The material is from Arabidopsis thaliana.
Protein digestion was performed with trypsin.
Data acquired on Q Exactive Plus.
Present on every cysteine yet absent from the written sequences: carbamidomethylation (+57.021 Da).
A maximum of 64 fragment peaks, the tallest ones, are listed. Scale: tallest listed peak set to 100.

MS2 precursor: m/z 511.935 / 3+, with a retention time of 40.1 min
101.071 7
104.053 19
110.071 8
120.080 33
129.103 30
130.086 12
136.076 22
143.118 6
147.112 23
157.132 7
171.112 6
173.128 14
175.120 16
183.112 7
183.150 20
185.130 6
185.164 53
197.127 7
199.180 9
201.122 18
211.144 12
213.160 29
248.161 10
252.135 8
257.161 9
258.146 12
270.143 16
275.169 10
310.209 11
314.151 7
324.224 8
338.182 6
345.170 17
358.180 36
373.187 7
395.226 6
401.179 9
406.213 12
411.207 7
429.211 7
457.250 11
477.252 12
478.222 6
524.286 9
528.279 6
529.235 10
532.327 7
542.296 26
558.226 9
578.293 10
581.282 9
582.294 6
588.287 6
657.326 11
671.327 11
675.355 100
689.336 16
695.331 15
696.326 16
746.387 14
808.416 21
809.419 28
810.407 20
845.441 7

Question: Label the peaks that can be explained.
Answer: y1 = 147.11; y2 = 275.17; y3 = 406.21; y4 = 477.25; y5 = 578.29; y6 = 675.36; y6 2+ = 338.18; y7 = 746.39; y8 = 845.44; b2 = 201.12; b4 = 429.21; b5 = 542.30; b6 = 689.34; y1-H2O = 129.10; y1-NH3 = 130.09; y2-H2O = 257.16; y2-NH3 = 258.15; y6-H2O = 657.33; b2-H2O = 183.11; b3-H2O = 314.15; b4-H2O = 411.21; b5-H2O = 524.29; b6-H2O = 671.33; a2 = 173.13; int APT-H2O = 252.14; int APT = 270.14; int PIM[+15.9949] = 358.18; int PIM[+15.9949]VA = 528.28; immonium Q = 101.07; immonium M = 104.05

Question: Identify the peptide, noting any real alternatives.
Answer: {"ISMPIM[+15.9949]VAPTAMQK": 0.99}